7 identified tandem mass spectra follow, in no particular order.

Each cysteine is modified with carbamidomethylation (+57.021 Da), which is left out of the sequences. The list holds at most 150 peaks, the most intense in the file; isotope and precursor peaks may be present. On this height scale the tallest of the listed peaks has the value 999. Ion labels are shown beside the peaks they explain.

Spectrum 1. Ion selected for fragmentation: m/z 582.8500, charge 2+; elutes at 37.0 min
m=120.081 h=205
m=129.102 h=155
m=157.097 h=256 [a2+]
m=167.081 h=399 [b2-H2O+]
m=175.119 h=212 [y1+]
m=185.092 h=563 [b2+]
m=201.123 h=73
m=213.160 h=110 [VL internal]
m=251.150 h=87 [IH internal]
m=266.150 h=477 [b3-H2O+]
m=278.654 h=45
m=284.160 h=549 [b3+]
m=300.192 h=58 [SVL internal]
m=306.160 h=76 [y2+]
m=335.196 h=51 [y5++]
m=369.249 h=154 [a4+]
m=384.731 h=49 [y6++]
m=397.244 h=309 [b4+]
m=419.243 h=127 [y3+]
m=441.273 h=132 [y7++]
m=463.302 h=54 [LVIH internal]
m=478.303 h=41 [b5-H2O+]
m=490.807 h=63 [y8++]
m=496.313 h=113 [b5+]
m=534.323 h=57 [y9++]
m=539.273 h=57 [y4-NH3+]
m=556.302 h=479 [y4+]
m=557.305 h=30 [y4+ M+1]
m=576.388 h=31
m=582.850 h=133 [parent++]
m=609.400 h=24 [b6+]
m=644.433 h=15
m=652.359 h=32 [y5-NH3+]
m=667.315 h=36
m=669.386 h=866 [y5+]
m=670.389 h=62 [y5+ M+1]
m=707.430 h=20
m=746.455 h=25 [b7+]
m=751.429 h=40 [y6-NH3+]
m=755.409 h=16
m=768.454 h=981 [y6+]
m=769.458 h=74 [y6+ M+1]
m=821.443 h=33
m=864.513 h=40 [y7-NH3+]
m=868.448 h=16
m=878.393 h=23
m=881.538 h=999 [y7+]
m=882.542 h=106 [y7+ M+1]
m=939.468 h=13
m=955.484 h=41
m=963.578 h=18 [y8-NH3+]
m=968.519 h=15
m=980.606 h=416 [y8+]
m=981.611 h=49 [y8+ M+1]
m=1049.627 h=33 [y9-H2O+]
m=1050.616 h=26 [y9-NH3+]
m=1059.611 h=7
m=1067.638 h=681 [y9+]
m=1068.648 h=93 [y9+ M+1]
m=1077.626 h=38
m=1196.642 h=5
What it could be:
1. PSVLVIHLMR | 0.99
Modified residues: none | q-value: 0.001 | Species: Homo sapiens | Peptide ends: one end was not made by the enzyme

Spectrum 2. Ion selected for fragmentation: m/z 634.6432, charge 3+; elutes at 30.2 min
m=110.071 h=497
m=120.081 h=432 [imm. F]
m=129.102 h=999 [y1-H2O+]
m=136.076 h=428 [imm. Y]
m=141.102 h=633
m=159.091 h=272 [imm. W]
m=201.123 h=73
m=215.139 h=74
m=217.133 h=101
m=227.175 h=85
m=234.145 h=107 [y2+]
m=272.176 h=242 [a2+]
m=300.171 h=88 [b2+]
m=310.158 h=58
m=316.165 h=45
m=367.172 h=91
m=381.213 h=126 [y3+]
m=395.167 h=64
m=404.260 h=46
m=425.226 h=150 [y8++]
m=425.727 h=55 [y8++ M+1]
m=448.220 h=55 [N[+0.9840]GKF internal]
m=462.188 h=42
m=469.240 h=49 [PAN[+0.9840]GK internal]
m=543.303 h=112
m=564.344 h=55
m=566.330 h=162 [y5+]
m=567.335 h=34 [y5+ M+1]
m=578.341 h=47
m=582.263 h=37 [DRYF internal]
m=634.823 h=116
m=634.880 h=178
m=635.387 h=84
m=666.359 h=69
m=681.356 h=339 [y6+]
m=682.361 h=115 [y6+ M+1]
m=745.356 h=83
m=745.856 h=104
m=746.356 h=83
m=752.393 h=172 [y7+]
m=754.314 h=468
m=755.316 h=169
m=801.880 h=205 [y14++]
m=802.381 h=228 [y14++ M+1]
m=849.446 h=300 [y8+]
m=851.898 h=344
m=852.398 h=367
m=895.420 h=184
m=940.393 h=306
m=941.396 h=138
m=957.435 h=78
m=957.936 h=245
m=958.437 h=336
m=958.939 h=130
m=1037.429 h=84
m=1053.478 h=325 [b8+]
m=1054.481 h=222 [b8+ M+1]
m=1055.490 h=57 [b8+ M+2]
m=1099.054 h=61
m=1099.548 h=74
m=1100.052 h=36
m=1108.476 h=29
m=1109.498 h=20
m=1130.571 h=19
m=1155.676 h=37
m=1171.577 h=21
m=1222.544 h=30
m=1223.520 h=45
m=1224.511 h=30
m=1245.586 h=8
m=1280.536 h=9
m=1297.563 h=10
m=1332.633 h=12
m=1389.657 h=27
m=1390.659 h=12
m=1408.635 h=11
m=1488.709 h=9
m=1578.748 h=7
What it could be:
1. LWGDRYFDPAN[+0.9840]GKFSK | 0.90
Modified residues: deamidation on N11 | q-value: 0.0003 | Species: Homo sapiens

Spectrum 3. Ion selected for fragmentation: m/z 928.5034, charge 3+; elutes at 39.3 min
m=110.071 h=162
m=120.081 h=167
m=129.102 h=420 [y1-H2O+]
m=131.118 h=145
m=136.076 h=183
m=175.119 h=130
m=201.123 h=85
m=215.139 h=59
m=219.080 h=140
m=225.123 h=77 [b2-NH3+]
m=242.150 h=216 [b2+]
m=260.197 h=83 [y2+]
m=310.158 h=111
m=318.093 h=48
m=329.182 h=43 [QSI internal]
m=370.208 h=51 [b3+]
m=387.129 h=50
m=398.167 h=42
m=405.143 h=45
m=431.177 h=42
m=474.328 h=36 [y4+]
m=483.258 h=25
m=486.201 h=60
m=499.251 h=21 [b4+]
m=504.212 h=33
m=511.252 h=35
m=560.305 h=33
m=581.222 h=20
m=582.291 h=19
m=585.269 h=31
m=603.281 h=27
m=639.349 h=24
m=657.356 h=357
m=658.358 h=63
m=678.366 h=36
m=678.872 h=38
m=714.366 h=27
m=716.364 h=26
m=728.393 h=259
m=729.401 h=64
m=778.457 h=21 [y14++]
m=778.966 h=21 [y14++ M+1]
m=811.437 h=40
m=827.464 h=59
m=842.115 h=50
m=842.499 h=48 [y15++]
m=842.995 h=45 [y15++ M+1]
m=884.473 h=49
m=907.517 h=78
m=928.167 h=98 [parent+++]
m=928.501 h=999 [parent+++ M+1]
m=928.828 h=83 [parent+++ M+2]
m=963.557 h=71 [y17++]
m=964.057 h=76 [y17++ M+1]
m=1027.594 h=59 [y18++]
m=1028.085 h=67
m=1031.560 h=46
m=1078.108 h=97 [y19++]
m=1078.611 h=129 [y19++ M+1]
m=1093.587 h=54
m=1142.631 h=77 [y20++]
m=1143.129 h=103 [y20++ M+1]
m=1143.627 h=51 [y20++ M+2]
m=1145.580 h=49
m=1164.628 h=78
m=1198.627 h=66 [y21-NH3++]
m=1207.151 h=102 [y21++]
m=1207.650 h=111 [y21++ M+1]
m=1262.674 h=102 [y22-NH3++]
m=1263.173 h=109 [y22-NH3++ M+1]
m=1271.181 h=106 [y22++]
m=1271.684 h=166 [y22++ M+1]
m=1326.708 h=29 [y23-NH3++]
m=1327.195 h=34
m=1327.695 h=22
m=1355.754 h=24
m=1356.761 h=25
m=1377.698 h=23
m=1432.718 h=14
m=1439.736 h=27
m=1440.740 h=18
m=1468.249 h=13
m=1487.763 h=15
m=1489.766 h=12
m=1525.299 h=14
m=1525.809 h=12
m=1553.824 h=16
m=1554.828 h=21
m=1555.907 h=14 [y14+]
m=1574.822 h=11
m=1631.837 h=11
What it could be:
1. LQQEETQLEQSIQAGRVQLETIIK as its M+1 isotope | 0.90
Modified residues: none | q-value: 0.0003 | Species: Homo sapiens

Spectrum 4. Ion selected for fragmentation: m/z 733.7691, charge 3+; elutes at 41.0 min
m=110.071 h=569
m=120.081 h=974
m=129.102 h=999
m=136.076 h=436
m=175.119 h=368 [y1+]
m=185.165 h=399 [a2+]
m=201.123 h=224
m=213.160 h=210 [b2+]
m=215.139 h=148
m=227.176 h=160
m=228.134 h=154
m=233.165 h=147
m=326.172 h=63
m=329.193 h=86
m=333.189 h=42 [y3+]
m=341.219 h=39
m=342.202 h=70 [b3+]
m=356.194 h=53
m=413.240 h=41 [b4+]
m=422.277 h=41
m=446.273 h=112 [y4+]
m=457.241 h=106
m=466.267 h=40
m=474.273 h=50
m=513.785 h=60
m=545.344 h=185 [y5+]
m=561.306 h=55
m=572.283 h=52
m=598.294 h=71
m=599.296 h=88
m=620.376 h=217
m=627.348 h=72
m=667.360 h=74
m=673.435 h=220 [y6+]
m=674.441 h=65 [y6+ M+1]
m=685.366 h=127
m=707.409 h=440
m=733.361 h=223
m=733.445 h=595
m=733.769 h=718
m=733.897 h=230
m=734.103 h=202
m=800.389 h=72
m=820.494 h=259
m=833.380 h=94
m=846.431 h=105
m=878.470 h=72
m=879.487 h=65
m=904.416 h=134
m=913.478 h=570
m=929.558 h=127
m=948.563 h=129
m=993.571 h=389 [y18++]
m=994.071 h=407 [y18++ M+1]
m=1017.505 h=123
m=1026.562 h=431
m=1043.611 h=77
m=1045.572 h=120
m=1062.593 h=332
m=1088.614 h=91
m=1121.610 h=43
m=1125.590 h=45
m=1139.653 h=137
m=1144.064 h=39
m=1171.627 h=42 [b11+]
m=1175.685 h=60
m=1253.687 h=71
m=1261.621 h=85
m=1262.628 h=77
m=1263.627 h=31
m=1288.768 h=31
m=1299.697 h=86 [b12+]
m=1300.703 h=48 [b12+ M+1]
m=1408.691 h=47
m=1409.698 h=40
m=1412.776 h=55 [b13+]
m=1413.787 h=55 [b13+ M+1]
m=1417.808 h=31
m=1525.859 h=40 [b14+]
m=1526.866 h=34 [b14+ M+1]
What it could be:
1. LVEAISRDLSSQLLKVLGTR as its M+1 isotope | 0.99
Modified residues: none | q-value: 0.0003 | Species: Homo sapiens

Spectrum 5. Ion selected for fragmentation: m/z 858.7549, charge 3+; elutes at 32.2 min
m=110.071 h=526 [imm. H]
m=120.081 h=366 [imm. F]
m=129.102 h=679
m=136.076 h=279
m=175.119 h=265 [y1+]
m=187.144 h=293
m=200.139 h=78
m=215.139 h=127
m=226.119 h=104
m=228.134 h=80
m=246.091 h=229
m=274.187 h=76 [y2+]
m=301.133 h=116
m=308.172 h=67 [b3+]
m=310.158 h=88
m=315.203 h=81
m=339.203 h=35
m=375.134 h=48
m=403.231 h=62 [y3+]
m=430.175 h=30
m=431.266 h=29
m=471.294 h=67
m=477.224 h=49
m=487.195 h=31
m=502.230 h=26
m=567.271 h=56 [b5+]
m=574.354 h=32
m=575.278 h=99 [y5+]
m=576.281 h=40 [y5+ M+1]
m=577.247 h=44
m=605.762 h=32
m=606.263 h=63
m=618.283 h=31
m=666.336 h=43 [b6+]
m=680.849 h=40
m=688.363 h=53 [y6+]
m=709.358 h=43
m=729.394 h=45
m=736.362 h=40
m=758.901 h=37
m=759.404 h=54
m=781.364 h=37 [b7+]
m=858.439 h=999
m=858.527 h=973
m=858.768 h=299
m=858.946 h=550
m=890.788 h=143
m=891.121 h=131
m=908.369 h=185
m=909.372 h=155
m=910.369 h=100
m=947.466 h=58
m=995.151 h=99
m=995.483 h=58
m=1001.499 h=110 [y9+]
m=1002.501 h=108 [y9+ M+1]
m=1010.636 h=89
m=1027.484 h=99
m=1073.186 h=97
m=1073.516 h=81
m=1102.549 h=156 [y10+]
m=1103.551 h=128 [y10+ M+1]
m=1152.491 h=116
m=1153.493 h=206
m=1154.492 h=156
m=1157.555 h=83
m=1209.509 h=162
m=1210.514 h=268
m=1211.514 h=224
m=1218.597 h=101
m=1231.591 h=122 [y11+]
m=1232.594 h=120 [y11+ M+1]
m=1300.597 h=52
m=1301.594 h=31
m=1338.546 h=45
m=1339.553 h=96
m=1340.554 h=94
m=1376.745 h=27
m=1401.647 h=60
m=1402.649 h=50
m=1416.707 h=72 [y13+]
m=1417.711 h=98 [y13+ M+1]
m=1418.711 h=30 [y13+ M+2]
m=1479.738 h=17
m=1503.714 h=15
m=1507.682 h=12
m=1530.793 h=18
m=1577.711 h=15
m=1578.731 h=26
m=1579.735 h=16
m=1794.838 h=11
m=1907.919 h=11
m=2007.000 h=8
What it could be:
1. HGICVVDDFLGKETGQQIGDEVR as its M+2 isotope | 0.99
Modified residues: only the fixed ones | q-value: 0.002 | Species: Homo sapiens

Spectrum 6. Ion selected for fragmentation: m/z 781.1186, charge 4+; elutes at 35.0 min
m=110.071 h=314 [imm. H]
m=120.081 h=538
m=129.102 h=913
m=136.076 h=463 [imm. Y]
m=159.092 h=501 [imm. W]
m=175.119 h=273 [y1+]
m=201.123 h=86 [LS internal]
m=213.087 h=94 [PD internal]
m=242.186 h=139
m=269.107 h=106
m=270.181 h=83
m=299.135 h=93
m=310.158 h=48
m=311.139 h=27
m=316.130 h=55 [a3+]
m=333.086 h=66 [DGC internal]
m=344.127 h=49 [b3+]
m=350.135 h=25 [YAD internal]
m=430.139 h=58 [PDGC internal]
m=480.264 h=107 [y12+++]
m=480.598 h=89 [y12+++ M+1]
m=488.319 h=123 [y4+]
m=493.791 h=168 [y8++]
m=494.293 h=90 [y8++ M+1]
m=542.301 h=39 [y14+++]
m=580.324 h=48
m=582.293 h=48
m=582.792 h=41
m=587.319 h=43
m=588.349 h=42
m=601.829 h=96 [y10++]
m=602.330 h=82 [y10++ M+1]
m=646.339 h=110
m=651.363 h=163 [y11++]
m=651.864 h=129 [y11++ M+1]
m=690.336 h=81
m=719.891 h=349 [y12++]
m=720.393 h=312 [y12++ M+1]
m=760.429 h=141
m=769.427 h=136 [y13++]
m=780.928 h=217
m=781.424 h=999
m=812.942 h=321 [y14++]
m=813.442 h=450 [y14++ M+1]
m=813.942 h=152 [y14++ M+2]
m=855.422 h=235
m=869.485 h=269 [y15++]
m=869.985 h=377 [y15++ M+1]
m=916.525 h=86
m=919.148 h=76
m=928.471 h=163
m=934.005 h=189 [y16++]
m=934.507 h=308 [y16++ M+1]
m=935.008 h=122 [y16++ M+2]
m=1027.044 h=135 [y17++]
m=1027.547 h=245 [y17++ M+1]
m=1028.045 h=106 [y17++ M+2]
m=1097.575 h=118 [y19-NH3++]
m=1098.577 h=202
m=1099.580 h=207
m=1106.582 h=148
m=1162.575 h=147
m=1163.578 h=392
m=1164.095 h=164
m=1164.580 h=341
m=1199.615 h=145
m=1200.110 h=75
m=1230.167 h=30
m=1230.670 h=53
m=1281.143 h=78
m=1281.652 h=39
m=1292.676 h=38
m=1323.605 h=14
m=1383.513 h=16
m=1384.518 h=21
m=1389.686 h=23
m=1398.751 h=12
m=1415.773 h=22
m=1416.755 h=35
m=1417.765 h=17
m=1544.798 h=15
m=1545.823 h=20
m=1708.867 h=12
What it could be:
1. MPDGCYADGTWELSVHVTDLNRDVTLR as its M+1 isotope | 0.99
Modified residues: only the fixed ones | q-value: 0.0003 | Species: Homo sapiens

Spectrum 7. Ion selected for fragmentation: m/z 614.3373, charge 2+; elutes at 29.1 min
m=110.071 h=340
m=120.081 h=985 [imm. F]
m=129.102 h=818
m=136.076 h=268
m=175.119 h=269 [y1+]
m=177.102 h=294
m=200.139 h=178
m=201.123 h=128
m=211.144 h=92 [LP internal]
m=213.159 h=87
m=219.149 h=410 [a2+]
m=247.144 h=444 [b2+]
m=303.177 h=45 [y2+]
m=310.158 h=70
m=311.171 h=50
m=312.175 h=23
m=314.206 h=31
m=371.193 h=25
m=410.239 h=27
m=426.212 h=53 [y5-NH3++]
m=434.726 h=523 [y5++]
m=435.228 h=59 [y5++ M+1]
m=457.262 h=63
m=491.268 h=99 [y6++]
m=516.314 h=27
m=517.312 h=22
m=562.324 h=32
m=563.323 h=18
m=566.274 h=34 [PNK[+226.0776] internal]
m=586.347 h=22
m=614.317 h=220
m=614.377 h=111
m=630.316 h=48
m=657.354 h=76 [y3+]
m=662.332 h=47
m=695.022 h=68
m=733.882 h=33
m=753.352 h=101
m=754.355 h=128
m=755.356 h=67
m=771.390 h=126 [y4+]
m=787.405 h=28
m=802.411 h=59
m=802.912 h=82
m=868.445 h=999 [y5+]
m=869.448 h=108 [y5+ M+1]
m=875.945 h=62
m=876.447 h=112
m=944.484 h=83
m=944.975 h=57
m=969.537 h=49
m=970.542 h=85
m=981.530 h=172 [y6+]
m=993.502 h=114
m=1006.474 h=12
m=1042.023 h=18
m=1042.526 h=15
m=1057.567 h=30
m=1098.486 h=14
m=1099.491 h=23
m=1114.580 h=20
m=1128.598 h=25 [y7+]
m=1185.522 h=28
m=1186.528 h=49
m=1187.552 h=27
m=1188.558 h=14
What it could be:
1. VFLPNK[+226.0776]QR | 0.90
Modified residues: biotinylation on K6 | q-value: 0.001

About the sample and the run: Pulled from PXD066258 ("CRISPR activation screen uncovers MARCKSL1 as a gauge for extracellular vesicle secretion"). The sample under study is from Homo sapiens. TurboID streptavidin pull-down gel bands; reduction, alkylation, in-gel trypsin digestion. Proteolysis was carried out with trypsin. Fragmentation type: HCD.